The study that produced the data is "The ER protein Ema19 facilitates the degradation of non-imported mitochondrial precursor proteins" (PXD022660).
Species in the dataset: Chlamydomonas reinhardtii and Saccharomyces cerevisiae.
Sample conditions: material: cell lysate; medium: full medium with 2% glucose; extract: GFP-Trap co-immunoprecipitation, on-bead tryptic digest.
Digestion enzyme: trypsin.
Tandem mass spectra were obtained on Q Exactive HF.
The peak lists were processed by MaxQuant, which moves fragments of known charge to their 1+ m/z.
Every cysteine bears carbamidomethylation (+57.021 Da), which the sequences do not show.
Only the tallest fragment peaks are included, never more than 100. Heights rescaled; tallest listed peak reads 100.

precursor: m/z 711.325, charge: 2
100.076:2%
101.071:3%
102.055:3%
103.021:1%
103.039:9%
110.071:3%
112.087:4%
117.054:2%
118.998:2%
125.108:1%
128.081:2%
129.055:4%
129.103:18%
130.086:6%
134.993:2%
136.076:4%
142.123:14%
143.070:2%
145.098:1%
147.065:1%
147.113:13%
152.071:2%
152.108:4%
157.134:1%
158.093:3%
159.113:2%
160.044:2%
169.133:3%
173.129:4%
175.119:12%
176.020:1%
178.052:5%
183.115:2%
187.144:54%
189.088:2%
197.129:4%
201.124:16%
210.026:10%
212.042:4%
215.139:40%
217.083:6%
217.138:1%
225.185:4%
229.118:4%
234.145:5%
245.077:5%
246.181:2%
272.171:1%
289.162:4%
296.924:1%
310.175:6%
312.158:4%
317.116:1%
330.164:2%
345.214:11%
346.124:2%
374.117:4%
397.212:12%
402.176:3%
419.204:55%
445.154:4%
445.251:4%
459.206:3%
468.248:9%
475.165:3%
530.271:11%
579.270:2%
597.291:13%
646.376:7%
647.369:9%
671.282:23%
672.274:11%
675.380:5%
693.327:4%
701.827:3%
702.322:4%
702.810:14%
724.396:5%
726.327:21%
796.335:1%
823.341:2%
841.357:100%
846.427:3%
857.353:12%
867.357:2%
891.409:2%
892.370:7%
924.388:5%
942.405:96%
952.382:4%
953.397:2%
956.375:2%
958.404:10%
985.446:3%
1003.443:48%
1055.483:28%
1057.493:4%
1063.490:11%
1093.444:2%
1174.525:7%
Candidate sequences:
1. RFDPSSSDSNGPR (90%)
Formula: C57H88N20O23; Calculated monoisotopic mass: 1420.6331 Da; Share of listed intensity explained: 18%; Cleavages seen: 5 of 12; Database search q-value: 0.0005; Source protein: Exosome complex exonuclease RRP6 (RRP6, Q12149); Position in protein: 703-715; Taxon: Saccharomyces cerevisiae
Explained peaks: immonium R-NH3 at 112.087 | y1-NH3+ at 158.093 | y1+ at 175.119 | y2+ at 272.171 | b3-NH3+ at 402.176 | b3+ at 419.204 | y5+ at 530.271 | p-H2O++ at 702.322 | p-NH3++ at 702.810 | b8+ at 892.370 | y10-H2O+ at 985.446 | y10+ at 1003.443 | b10+ at 1093.444